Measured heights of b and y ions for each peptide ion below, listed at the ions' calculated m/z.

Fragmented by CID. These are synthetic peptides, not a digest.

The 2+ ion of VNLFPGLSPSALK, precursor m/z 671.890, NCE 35
214.119 7 b(2)
327.203 18 b(3)
435.258 4 y(9)++
474.271 20 b(4)
508.792 3 y(10)++
515.319 3 y(5)
602.351 7 y(6)
741.429 3 b(7)
772.456 3 y(8)
828.461 1 b(8)
869.509 100 y(9)
1016.578 12 y(10)
1129.662 4 y(11)

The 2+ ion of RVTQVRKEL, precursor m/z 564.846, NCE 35
243.145 6 b(4)++
357.224 3 b(3)
370.730 33 b(6)++
389.239 12 y(3)
434.777 94 b(7)++
437.261 6 y(7)++
485.283 27 b(4)
486.795 21 y(8)++
499.299 100 b(8)++
584.352 12 b(5)
740.453 12 b(6)
873.515 15 y(7)
972.584 18 y(8)

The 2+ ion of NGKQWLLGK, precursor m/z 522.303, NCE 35
204.134 51 y(2)
300.167 40 b(3)
308.694 1 y(5)++
317.218 73 y(3)
372.724 1 y(6)++
420.740 4 b(7)++
428.225 27 b(4)
430.302 37 y(4)
436.771 6 y(7)++
465.282 60 y(8)++
614.305 18 b(5)
616.382 54 y(5)
727.389 62 b(6)
744.440 100 y(6)
840.473 94 b(7)
897.494 16 b(8)
929.557 3 y(8)

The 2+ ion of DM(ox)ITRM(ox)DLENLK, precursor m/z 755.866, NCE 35
260.197 2 y(2)
374.240 5 y(3)
376.154 2 b(3)
503.282 3 y(4)
504.728 3 b(8)++
568.292 5 y(9)++
569.249 5 b(9)++
616.366 18 y(5)
624.834 3 y(10)++
626.271 7 b(10)++
633.302 3 b(5)
682.813 14 b(11)++
698.352 100 y(11)++
731.393 3 y(6)
895.365 12 b(7)
1008.449 5 b(8)
1135.578 2 y(9)
1137.491 6 b(9)
1251.534 3 b(10)
1364.618 5 b(11)

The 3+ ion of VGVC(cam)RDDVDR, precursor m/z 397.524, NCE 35
157.097 3 b(2)
175.119 3 y(1)
256.166 1 b(3)
290.146 1 y(2)
344.166 1 b(6)++
388.188 7 y(6)++
389.214 8 y(3)
468.204 20 y(7)++
504.241 1 y(4)
508.727 2 b(9)++
517.738 33 y(8)++
546.249 100 y(9)++

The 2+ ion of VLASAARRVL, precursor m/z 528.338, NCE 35
213.160 25 b(2)
231.170 3 y(2)
284.197 8 b(3)
307.708 3 y(5)++
335.206 1 b(7)++
343.227 8 y(6)++
371.229 10 b(4)
386.743 5 y(7)++
387.271 16 y(3)
413.256 85 b(8)++
422.262 100 y(8)++
442.266 8 b(5)
462.791 62 b(9)++
478.804 21 y(9)++
513.303 23 b(6)
543.373 5 y(4)
614.410 11 y(5)
669.404 18 b(7)
685.447 8 y(6)
772.479 7 y(7)
825.505 8 b(8)
843.516 10 y(8)
924.574 8 b(9)

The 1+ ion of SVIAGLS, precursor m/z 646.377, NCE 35
300.192 4 b(3)
347.193 8 y(4)
371.229 9 b(4)
428.250 14 b(5)
460.277 9 y(5)
541.334 100 b(6)

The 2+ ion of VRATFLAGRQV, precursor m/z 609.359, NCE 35
256.177 3 b(2)
288.169 1 b(5)++
428.262 1 b(4)
459.267 4 y(4)
486.791 16 b(9)++
530.305 7 y(5)
550.820 14 b(10)++
559.825 100 y(10)++
575.330 2 b(5)
643.389 6 y(6)
688.414 6 b(6)
759.451 8 b(7)
790.457 4 y(7)
816.473 4 b(8)
891.505 4 y(8)
962.542 15 y(9)
972.574 1 b(9)

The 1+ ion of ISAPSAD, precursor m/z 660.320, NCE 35
292.114 2 y(3)
369.213 2 b(4)
389.167 100 y(4)
456.245 3 b(5)
460.204 32 y(5)
527.282 31 b(6)
547.236 3 y(6)

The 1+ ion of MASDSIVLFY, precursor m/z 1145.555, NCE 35
405.144 5 b(4)
492.176 1 b(5)
541.302 3 y(4)
605.260 7 b(6)
704.328 23 b(7)
741.418 2 y(6)
817.412 43 b(8)
943.477 2 y(8)
964.481 100 b(9)
1014.514 1 y(9)

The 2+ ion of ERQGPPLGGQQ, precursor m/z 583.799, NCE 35
275.135 13 y(2)
286.151 22 b(2)
332.156 15 y(3)
389.178 100 y(4)
389.714 13 b(7)++
414.210 22 b(3)
446.735 15 b(9)++
471.231 54 b(4)
502.262 43 y(5)
510.765 63 b(10)++
519.278 39 y(10)++
568.284 22 b(5)
599.315 24 y(6)
665.337 6 b(6)
696.367 91 y(7)
753.389 44 y(8)
778.421 80 b(7)
835.442 26 b(8)
881.448 43 y(9)
892.464 17 b(9)
1020.522 59 b(10)

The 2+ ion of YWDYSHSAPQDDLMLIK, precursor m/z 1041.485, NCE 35
350.150 3 b(2)
373.281 4 y(3)
465.177 8 b(3)
504.321 5 y(4)
505.704 1 b(8)++
617.405 18 y(5)
618.259 4 b(10)++
628.240 1 b(4)
675.773 4 b(11)++
684.353 7 y(12)++
715.272 4 b(5)
727.869 6 y(13)++
732.432 21 y(6)
733.286 10 b(12)++
789.828 13 b(13)++
809.401 20 y(14)++
847.459 8 y(7)
852.331 18 b(6)
855.349 13 b(14)++
866.914 23 y(15)++
911.891 12 b(15)++
939.363 26 b(7)
959.954 9 y(16)++
968.433 8 b(16)++
975.518 4 y(8)
1010.400 58 b(8)
1072.571 100 y(9)
1107.453 1 b(9)
1143.608 43 y(10)
1230.640 50 y(11)
1235.512 3 b(10)
1350.539 21 b(11)
1367.699 27 y(12)
1454.731 18 y(13)
1465.566 17 b(12)
1578.650 6 b(13)
1617.794 3 y(14)
1709.690 9 b(14)
1732.821 2 y(15)
1822.774 12 b(15)
1918.900 1 y(16)
1935.858 6 b(16)

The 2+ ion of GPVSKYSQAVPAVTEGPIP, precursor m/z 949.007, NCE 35
512.271 1 y(5)
613.319 5 y(6)
632.340 2 b(6)
712.388 1 y(7)
719.372 2 b(7)
757.896 1 b(15)++
822.436 2 y(16)++
834.933 1 b(17)++
847.431 5 b(8)
880.477 76 y(9)
891.475 27 b(18)++
918.468 10 b(9)
979.546 6 y(10)
1017.536 100 b(10)
1050.583 3 y(11)
1114.589 2 b(11)
1185.626 4 b(12)
1284.695 17 b(13)
1385.742 3 b(14)
1514.785 5 b(15)
1571.806 2 b(16)
1668.859 1 b(17)

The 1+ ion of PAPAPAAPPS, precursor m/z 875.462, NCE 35
266.150 4 b(3)
300.155 14 y(3)
337.187 15 b(4)
371.193 2 y(4)
434.240 11 b(5)
442.230 3 y(5)
505.277 10 b(6)
539.282 16 y(6)
576.314 100 b(7)
610.320 6 y(7)
673.367 26 b(8)
707.372 26 y(8)
770.420 4 b(9)
778.409 4 y(9)